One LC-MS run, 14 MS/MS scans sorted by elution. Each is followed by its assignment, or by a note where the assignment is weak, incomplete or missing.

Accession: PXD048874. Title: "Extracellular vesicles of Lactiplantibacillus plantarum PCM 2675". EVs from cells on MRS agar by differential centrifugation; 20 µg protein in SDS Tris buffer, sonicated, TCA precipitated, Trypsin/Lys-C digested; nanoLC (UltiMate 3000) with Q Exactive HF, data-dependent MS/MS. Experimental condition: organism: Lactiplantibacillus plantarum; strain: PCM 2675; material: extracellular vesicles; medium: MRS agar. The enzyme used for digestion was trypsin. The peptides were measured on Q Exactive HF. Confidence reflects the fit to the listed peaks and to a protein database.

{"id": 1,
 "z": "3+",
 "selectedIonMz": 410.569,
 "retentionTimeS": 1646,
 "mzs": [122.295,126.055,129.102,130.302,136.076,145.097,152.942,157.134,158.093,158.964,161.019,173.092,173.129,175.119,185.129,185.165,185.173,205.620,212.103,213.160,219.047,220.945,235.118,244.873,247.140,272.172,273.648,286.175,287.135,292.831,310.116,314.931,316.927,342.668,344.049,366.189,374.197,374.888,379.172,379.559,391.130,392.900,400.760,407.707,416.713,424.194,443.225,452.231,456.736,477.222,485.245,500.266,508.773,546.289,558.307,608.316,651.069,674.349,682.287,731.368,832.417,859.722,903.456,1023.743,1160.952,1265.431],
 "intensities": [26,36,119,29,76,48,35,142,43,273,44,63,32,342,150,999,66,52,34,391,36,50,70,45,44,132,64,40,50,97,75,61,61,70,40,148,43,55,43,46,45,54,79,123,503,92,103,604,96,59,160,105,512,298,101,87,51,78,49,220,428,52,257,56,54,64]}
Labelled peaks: 145.097 [int. AT-CO], 157.134 [int. IA-CO], 158.093 [y1-NH3], 173.092 [int. AT], 175.119 [y1], 185.129 [int. IA], 185.165 [a2], 213.160 [b2], 235.118 [int. HP], 273.648 [y4++], 286.175 [int. IAT], 287.135 [int. TGQ], 366.189 [y6++], 407.707 [y7-H2O++], 416.713 [y7++], 424.194 [int. TGQH], 443.225 [y8-H2O++], 452.231 [y8++], 508.773 [y9++], 546.289 [y4], 558.307 [y10++], 674.349 [y5], 731.368 [y6], 832.417 [y7], 903.456 [y8]
Match: IVIATGQHPHR selected as M+1 [0.99]

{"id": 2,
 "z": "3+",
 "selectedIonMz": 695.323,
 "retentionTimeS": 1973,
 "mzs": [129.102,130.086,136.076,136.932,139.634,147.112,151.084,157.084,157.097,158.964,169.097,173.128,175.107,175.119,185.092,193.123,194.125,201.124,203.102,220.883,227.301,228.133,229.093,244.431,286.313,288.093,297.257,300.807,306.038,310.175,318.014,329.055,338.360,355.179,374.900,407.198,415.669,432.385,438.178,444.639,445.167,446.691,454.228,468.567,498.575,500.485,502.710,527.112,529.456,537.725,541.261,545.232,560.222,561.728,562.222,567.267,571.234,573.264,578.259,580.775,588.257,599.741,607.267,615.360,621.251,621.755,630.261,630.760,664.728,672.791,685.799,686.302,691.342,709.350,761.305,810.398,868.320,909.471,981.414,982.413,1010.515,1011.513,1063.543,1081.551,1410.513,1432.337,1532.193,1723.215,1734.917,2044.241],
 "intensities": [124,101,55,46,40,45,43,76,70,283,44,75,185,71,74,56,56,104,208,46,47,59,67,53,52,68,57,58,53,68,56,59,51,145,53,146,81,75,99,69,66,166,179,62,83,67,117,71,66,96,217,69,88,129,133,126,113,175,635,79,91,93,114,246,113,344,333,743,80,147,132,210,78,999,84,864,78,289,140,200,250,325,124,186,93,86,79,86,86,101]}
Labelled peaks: 129.102 [y1-H2O], 130.086 [y1-NH3], 136.076 [imm Y], 147.112 [y1], 175.107 [a2], 185.092 [b2-H2O], 203.102 [b2], 310.175 [y2], 355.179 [y7++], 445.167 [int. TNDN], 454.228 [y4], 541.261 [y5], 691.342 [y7-H2O], 709.350 [y7], 761.305 [b7], 810.398 [y8], 909.471 [y9], 1010.515 [y10], 1063.543 [y11-H2O], 1081.551 [y11]
Match: TTTNDNNNQATVTPASGSYK [0.99]

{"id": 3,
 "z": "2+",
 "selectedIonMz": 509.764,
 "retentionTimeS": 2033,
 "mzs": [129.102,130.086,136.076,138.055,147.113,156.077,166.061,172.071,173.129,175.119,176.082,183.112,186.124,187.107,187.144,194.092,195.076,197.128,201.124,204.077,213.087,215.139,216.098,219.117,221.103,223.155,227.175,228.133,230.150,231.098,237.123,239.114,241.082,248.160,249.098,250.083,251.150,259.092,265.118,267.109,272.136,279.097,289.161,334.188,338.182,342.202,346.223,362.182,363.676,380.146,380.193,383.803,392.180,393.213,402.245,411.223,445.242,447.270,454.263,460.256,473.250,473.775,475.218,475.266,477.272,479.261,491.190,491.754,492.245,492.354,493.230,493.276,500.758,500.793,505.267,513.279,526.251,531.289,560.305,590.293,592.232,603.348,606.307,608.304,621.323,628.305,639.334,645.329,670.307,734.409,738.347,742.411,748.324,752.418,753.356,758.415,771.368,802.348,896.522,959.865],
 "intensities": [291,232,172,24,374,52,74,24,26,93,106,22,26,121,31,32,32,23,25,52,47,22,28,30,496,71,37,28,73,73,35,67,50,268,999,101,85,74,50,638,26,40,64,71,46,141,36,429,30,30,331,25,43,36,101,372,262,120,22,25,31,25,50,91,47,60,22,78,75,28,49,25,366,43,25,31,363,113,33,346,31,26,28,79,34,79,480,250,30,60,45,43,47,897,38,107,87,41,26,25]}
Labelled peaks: 129.102 [y1-H2O], 130.086 [y1-NH3], 136.076 [imm Y], 147.113 [y1], 223.155 [int. HL-CO], 227.175 [int. LI], 230.150 [y2-H2O], 237.123 [int. YT-CO], 239.114 [a2], 248.160 [y2], 249.098 [b2-H2O], 251.150 [int. HL], 265.118 [int. YT], 267.109 [b2], 279.097 [int. DY], 342.202 [int. LID], 362.182 [b3-H2O], 380.146 [int. DYT], 380.193 [b3], 392.180 [int. IDY], 393.213 [y3-H2O], 411.223 [y3], 445.242 [y7++], 475.266 [b4-H2O], 479.261 [int. HLID], 493.230 [int. IDYT], 493.276 [b4], 500.758 [precursor-H2O++], 505.267 [int. LIDY], 526.251 [y4], 590.293 [b5-H2O], 608.304 [b5], 621.323 [y5-H2O], 639.334 [y5], 734.409 [y6-H2O], 752.418 [y6], 753.356 [b6-H2O], 771.368 [b6]
Match: EHLIDYTK [0.99]

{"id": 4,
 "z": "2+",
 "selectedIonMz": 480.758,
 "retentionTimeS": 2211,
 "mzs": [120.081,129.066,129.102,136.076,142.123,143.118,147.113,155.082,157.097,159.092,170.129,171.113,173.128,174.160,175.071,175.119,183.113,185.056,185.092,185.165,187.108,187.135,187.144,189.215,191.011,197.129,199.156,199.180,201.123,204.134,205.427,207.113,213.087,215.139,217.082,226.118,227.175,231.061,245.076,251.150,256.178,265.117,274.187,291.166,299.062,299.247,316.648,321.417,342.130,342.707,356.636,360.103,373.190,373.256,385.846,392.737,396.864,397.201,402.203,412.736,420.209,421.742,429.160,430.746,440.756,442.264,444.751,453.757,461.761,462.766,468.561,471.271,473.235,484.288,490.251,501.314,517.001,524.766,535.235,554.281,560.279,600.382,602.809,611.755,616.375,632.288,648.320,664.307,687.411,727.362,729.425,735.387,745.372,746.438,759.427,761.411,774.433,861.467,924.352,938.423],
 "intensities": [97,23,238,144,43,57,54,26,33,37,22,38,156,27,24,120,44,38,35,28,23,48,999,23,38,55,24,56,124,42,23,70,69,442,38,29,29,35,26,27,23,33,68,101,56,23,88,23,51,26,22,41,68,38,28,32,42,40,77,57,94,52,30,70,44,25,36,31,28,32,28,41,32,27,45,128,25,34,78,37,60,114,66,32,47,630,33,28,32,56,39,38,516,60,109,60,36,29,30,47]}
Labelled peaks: 129.102 [y1-H2O], 147.113 [y1], 185.092 [int. PD-CO], 187.108 [y2-NH3], 187.144 [a2], 197.129 [b2-H2O], 199.180 [int. IL-CO], 204.134 [y2], 213.087 [int. PD], 215.139 [b2], 217.082 [int. ES], 227.175 [int. IL], 245.076 [int. DE], 291.166 [y3], 316.648 [y6++], 342.130 [int. PDE], 373.190 [y7++], 420.209 [y4], 429.160 [int. PDES], 535.235 [y5], 632.288 [y6], 727.362 [y7-H2O], 745.372 [y7]
Match: TILPDESGK selected as M+1 [0.99]

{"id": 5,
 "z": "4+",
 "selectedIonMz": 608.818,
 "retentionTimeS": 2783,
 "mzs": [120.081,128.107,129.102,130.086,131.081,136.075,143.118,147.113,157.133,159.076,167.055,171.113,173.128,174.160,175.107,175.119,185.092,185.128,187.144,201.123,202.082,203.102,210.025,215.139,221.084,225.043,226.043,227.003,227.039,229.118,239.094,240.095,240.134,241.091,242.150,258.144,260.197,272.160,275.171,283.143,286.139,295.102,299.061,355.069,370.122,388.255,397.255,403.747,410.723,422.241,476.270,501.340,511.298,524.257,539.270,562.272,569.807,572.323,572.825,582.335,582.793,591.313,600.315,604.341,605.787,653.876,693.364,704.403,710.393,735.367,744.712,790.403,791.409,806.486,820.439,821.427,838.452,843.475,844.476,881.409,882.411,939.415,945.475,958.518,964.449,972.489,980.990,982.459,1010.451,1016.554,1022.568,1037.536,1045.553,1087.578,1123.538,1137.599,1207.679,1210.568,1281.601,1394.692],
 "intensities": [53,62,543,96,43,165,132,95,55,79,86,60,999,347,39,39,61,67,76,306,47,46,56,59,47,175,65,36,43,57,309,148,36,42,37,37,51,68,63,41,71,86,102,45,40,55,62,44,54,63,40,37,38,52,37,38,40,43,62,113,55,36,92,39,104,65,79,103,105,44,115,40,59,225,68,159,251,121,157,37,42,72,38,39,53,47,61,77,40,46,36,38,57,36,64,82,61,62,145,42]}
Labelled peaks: 129.102 [y1-H2O], 130.086 [y1-NH3], 147.113 [y1], 173.128 [a2], 201.123 [b2], 240.134 [int. VSA-H2O], 258.144 [int. VSA], 260.197 [y2], 272.160 [int. SAI], 397.255 [y3], 476.270 [y8++], 511.298 [y4], 582.335 [y5], 693.364 [y6-NH3], 710.393 [y6], 744.712 [y21+++], 821.427 [y7-NH3], 838.452 [y7], 945.475 [y17++], 972.489 [y18-NH3++], 980.990 [y18++], 1022.568 [y9], 1037.536 [y19++], 1137.599 [y10]
Match: TVSAIAADHNTTIDAIQQANHLK [0.99]

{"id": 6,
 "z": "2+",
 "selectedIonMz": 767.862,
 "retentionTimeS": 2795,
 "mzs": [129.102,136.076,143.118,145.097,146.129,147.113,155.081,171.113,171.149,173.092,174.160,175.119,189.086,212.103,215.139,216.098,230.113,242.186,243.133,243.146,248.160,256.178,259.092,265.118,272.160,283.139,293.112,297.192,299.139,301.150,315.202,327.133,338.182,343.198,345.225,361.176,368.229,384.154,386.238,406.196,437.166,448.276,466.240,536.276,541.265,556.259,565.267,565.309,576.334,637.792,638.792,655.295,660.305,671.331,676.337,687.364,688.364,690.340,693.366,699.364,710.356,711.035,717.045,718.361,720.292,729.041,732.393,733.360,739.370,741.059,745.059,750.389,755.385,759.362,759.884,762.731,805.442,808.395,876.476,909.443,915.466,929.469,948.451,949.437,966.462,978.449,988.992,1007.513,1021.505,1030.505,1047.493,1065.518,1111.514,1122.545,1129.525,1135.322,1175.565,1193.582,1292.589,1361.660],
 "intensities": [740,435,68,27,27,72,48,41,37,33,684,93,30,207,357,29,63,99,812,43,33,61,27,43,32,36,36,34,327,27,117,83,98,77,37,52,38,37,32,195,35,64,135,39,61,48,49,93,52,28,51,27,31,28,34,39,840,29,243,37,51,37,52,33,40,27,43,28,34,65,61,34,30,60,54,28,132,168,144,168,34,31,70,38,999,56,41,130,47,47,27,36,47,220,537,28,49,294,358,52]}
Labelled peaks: 136.076 [imm Y], 175.119 [y1], 215.139 [a2], 243.133 [b2], 265.118 [int. EY-CO], 293.112 [int. EY], 299.139 [int. YY-CO], 327.133 [int. YY], 338.182 [y2], 384.154 [int. YYG], 406.196 [b3], 437.166 [int. YGTD], 466.240 [y3], 556.259 [y9-H2O++], 565.267 [y9++], 565.309 [y4], 637.792 [y10-H2O++], 676.337 [y5-NH3], 693.366 [y5], 808.395 [y6], 909.443 [y7], 948.451 [y8-H2O], 949.437 [y8-NH3], 966.462 [y8], 1111.514 [y9-H2O], 1129.525 [y9], 1292.589 [y10]
Match: LEYYGTDQVQYR [0.75]

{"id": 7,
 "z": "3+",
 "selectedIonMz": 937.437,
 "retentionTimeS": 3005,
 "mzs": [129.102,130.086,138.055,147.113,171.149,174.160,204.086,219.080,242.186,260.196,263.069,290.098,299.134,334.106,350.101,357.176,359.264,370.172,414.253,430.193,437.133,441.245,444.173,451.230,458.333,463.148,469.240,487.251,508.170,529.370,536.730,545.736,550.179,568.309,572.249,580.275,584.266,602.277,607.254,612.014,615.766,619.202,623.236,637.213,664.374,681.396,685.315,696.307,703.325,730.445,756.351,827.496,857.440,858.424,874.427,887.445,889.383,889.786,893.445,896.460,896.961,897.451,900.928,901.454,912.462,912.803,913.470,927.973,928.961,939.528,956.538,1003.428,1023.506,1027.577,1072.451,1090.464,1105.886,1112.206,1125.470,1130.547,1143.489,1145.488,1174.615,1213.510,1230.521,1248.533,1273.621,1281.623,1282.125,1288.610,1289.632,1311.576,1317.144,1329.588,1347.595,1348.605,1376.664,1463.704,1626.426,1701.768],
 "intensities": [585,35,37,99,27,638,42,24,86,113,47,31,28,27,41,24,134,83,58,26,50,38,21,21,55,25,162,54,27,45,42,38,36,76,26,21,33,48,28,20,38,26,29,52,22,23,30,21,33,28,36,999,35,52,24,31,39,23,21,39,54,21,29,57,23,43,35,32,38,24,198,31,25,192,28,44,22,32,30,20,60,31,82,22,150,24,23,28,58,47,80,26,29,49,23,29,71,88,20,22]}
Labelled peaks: 129.102 [y1-H2O], 130.086 [y1-NH3], 147.113 [y1], 219.080 [int. M[Oxidation]A], 242.186 [y2-H2O], 260.196 [y2], 263.069 [int. DM[Oxidation]], 290.098 [int. SSD], 299.134 [int. PSN], 334.106 [int. DM[Oxidation]A], 350.101 [int. SDM[Oxidation]], 359.264 [y3], 370.172 [b5-H2O], 414.253 [y8++], 437.133 [int. SSDM[Oxidation]], 458.333 [y4], 463.148 [int. DM[Oxidation]AE], 469.240 [b6-H2O], 487.251 [b6], 529.370 [y5], 568.309 [int. PSNAVV], 584.266 [b7-H2O], 602.277 [b7], 685.315 [b8-H2O], 703.325 [b8], 730.445 [y7], 756.351 [b9-H2O], 827.496 [y8], 889.383 [b10], 956.538 [y9], 1003.428 [b11], 1027.577 [y10], 1072.451 [b12-H2O], 1090.464 [b12], 1143.489 [b13-H2O], 1174.615 [y11], 1230.521 [b14-H2O], 1248.533 [b14], 1289.632 [y12], 1329.588 [b15-H2O], 1347.595 [b15], 1348.605 [b15 iso1], 1376.664 [y13], 1463.704 [y14]
Match: ATGTGVDTADNSASVSSDM[Oxidation]AEPSNAVVLK [0.99]

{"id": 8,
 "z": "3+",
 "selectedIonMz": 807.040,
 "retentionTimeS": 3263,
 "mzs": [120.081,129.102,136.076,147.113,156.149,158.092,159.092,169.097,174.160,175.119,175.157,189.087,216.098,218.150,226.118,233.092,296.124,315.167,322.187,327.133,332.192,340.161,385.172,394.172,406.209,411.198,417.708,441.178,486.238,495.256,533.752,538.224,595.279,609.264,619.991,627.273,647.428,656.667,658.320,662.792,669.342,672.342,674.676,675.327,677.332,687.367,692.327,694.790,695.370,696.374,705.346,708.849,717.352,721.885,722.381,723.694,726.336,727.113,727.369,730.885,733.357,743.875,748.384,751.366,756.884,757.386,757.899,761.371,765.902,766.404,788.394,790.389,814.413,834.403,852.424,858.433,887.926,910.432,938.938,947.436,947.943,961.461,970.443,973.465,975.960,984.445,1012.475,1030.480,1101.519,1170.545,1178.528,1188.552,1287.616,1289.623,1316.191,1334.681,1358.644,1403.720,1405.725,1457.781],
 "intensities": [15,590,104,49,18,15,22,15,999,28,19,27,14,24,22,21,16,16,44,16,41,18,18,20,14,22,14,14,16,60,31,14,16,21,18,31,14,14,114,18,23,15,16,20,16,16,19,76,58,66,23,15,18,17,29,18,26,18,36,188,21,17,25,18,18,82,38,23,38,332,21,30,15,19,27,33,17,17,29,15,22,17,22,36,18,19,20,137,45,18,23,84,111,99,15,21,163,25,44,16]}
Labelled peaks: 129.102 [y1-H2O], 136.076 [imm Y], 147.113 [y1], 189.087 [a2], 216.098 [int. SAG], 218.150 [y2], 226.118 [int. PAG], 296.124 [b3-H2O], 315.167 [y3-NH3], 332.192 [y3], 340.161 [int. PAGN], 385.172 [b4], 411.198 [int. PAGNA], 441.178 [int. YYN], 495.256 [y4], 538.224 [b6-H2O], 609.264 [b7-H2O], 627.273 [b7], 658.320 [y5], 757.386 [y6], 858.433 [y7], 887.926 [y17-H2O++], 910.432 [b10], 973.465 [y8], 1012.475 [y9-H2O], 1030.480 [y9], 1101.519 [y10], 1170.545 [y11-H2O], 1188.552 [y11]
Match: N[Deamidated]TPAGNAPSVGTYSAGDTVYYNAK [0.50]; or NTPAGN[Deamidated]APSVGTYSAGDTVYYNAK [0.40]
Positional isomers that this scan does not fully resolve.

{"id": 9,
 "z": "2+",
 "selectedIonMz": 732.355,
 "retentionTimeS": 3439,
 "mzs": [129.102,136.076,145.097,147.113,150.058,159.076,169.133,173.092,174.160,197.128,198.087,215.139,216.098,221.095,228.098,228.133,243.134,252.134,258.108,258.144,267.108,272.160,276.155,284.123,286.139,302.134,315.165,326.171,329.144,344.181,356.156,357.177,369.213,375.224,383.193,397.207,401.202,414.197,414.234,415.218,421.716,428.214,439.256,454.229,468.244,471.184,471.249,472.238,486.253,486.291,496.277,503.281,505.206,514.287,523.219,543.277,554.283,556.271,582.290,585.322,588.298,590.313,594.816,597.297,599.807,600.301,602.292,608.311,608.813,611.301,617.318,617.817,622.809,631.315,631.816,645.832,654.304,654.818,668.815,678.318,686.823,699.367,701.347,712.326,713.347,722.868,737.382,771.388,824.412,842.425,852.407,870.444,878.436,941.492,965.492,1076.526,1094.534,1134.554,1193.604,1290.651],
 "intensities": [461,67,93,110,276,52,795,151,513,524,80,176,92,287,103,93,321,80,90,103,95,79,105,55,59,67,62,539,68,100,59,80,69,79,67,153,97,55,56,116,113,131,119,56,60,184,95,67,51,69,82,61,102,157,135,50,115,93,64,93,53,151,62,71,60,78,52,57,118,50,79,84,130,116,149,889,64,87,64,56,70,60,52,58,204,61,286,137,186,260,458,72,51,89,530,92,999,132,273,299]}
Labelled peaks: 150.058 [y1], 215.139 [a2], 221.095 [y2], 243.134 [b2], 258.108 [int. AAD], 272.160 [int. TAV], 284.123 [int. ETA-H2O], 286.139 [int. DAV], 302.134 [int. ETA], 315.165 [int. VQS], 326.171 [b3-H2O], 329.144 [int. AADA], 344.181 [b3], 357.177 [int. VAAD], 397.207 [b4-H2O], 401.202 [int. ETAV], 414.197 [int. DAVQ], 415.218 [b4], 486.291 [a5], 496.277 [b5-H2O], 505.206 [y5-H2O], 514.287 [b5], 523.219 [y5], 585.322 [b6], 771.388 [b8], 824.412 [b9-H2O], 842.425 [b9], 941.492 [b10]
Match: IETAVAADAVQSSAM [0.99]

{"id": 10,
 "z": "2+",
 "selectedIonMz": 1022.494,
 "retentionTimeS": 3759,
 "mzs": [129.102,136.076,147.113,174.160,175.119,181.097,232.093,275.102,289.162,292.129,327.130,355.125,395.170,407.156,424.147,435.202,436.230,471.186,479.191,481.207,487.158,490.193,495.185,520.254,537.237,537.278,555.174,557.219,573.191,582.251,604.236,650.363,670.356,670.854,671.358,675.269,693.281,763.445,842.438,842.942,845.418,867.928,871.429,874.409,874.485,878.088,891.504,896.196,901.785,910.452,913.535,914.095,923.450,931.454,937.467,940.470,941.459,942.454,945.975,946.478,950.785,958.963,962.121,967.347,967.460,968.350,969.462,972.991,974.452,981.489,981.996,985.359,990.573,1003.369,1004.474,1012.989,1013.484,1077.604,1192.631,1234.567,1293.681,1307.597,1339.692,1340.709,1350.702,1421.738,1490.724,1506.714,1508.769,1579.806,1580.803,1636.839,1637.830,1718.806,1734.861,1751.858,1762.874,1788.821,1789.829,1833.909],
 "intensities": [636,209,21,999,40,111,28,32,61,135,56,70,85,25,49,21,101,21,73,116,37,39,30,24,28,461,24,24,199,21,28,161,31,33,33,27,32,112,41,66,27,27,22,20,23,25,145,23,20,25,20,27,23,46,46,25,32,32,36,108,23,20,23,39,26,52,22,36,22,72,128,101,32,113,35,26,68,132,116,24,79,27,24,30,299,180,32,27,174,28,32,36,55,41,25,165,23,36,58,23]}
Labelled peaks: 136.076 [imm Y], 175.119 [y1], 275.102 [b2-NH3], 289.162 [y2], 292.129 [b2], 407.156 [b3], 436.230 [y3], 520.254 [y4-NH3], 537.278 [y4], 604.236 [b6-H2O], 650.363 [y5], 675.269 [b7-H2O], 693.281 [b7], 763.445 [y6], 874.485 [y7-NH3], 891.504 [y7], 931.454 [y18-H2O++], 940.470 [y18++], 990.573 [y8], 1012.989 [precursor-H2O++], 1013.484 [precursor-NH3++], 1077.604 [y9], 1192.631 [y10], 1293.681 [y11], 1350.702 [y12], 1421.738 [y13], 1506.714 [b15], 1508.769 [y14], 1579.806 [y15], 1580.803 [y15 iso1], 1636.839 [y16], 1637.830 [y16 iso1], 1751.858 [y17]
Match: YQN[Deamidated]GASAGTDSVQLITFNR selected as M+1 [0.90]

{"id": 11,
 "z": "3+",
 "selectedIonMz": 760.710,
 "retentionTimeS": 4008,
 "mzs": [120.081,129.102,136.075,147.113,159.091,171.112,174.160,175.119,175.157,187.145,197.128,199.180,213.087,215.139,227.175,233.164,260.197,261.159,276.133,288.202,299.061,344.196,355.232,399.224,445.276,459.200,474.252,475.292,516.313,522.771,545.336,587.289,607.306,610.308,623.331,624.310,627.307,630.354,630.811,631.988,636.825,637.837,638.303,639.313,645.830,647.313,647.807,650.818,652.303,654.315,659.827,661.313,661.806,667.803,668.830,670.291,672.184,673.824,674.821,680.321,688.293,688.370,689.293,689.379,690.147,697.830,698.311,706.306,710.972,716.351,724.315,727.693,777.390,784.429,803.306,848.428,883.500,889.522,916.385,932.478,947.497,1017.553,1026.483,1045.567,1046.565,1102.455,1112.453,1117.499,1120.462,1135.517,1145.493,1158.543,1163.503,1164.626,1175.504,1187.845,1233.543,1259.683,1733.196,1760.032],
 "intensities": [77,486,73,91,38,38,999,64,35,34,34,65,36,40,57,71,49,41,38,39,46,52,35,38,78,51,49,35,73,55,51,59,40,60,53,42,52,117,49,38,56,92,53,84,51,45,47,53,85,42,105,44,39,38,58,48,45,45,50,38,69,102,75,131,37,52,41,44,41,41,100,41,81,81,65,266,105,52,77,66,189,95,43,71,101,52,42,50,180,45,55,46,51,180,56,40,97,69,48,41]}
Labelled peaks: 129.102 [y1-H2O], 147.113 [y1], 260.197 [y2], 399.224 [int. ADLV], 445.276 [y4], 474.252 [y9++], 516.313 [y5], 630.354 [y6], 637.837 [y12++], 777.390 [y7], 784.429 [y8-CH4SO], 803.306 [b8-H2O], 848.428 [y8], 883.500 [y9-CH4SO], 916.385 [b9-H2O], 947.497 [y9], 1046.565 [y10], 1102.455 [b11-H2O], 1120.462 [b11], 1233.543 [b12]
Match: SGETEDTTIADLVVAM[Oxidation]NAGQIK selected as M+1 [0.99]

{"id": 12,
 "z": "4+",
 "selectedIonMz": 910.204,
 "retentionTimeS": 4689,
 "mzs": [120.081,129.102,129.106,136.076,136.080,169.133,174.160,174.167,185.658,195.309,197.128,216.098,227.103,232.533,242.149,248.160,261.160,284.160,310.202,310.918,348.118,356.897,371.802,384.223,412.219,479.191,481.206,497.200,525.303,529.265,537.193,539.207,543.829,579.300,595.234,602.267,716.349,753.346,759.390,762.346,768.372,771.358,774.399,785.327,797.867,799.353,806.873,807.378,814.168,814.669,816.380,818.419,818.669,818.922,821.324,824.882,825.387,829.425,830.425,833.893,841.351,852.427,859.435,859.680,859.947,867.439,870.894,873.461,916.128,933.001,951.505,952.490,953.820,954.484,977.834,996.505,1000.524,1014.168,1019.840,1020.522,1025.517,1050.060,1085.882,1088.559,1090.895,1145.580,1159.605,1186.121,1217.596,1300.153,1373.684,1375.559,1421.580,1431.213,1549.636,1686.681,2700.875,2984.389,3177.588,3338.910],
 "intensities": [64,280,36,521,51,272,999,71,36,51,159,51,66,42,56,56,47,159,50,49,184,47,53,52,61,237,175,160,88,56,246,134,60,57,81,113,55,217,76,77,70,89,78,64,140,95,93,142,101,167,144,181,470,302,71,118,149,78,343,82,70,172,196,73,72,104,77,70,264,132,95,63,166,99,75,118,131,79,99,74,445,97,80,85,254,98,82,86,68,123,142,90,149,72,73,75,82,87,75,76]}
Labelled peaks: 120.081 [imm F], 129.102 [y1-H2O], 136.076 [imm Y], 216.098 [int. SGA], 242.149 [int. GAI], 248.160 [y2], 284.160 [int. PVS], 348.118 [b3-H2O], 412.219 [int. PVSGA], 525.303 [int. PVSGAI], 579.300 [y5], 818.419 [y31++++], 818.669 [y31++++ iso1], 818.922 [y31++++ iso2], 852.427 [y8], 916.128 [y25+++], 951.505 [y9], 953.820 [y26+++], 996.505 [y28+++], 1000.524 [y18++], 1019.840 [b29+++], 1025.517 [y29+++], 1050.060 [y19++], 1088.559 [y10], 1090.895 [y31+++], 1159.605 [y11], 1300.153 [y24++], 1373.684 [y25++], 1421.580 [b14-NH3]
Match: DSYPVSGAIFNDDGVVHSYLVQLAHVTTATTETK selected as M+2 [0.90]

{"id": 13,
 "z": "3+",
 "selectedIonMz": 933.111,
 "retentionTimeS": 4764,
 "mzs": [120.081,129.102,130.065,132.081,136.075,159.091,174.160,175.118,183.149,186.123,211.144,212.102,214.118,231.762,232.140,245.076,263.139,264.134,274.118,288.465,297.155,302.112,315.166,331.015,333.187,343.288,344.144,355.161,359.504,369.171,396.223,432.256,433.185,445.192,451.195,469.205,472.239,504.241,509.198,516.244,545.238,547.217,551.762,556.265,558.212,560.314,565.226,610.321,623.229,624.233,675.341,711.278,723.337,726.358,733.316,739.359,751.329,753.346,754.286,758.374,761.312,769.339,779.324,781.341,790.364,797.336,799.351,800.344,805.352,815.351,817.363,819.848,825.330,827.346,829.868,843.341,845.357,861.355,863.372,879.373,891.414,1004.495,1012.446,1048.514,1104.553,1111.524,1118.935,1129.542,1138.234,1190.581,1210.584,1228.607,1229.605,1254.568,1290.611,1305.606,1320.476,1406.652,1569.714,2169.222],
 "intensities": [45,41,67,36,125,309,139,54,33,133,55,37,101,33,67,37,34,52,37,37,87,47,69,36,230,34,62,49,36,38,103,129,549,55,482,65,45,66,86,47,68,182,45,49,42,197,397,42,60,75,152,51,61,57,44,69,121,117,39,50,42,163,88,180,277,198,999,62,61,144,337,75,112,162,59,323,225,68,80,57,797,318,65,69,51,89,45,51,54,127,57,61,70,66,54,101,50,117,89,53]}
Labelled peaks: 136.075 [imm Y], 159.091 [imm W], 175.118 [y1], 186.123 [a2], 214.118 [b2], 232.140 [y2], 297.155 [b3-H2O], 315.166 [b3], 333.187 [y3], 344.144 [int. VDE], 396.223 [b4-H2O], 432.256 [y4], 445.192 [int. TVDE], 516.244 [int. TDWL], 560.314 [y6], 675.341 [y7], 739.359 [b7-H2O], 790.364 [y8], 891.414 [y9], 1004.495 [y10], 1111.524 [b11-H2O], 1129.542 [b11], 1190.581 [y11], 1210.584 [b12-H2O], 1228.607 [b12], 1229.605 [b12 iso1], 1305.606 [y12], 1406.652 [y13], 1569.714 [y14]
Match: NVTVDEVN[Deamidated]GTVVYTDWLTDDGAVTGR [0.90]

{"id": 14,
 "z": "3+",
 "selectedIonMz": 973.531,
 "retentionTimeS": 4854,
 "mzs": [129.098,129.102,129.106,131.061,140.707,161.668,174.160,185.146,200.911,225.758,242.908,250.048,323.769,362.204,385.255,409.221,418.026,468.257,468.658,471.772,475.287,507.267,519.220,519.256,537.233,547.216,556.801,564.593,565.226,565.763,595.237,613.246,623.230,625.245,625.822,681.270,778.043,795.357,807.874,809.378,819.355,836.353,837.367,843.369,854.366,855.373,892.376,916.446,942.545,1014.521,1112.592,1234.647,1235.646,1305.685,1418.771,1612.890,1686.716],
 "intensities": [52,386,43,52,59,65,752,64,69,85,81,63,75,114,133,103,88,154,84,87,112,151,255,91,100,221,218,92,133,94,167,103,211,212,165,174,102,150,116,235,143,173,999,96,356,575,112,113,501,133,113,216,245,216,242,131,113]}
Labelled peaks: 129.102 [y1-H2O], 362.204 [y4], 468.257 [int. PIWA], 471.772 [y9++], 475.287 [y5], 507.267 [b10++], 556.801 [b11++], 942.545 [y9], 1112.592 [b11], 1234.647 [y11], 1235.646 [y11 iso1], 1305.685 [y12], 1418.771 [y13]
Match: AALKDLSADQVSSLVIAYEPIWAIGTGK selected as M+2 [0.90]